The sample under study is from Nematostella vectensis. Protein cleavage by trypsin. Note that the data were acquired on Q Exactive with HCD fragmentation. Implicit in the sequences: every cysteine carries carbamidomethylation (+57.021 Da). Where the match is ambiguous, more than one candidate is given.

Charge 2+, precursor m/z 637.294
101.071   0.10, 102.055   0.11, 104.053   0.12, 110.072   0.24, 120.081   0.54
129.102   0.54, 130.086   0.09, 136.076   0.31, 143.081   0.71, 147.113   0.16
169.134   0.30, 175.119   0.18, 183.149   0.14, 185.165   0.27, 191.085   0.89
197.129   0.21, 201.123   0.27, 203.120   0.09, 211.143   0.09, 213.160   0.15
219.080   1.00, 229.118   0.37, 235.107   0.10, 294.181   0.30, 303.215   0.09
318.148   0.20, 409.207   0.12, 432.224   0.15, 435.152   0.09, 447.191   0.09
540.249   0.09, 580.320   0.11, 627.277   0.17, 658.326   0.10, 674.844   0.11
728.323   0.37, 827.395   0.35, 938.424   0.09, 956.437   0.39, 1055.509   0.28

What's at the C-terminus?
The residue is lysine (K).

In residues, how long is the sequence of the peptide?
Number of residues: 11.

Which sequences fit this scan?
SMVEVTSMDFK, confident, 99%

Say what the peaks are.
219.080 = b2, 191.085 = a2, 129.102 = y1-H2O, 120.081 = Imm-F, 956.437 = y8, 229.118 = int VE, 728.323 = y6, 827.395 = y7, 294.181 = y2, 1055.509 = y9, 201.123 = int VT, 318.148 = b3, 627.277 = y5, 147.113 = y1, 409.207 = y3, 104.053 = Imm-M, 102.055 = Imm-E, 130.086 = y1-NH3, 447.191 = b4, 435.152 = int TSMD, 540.249 = y4, 938.424 = y8-H2O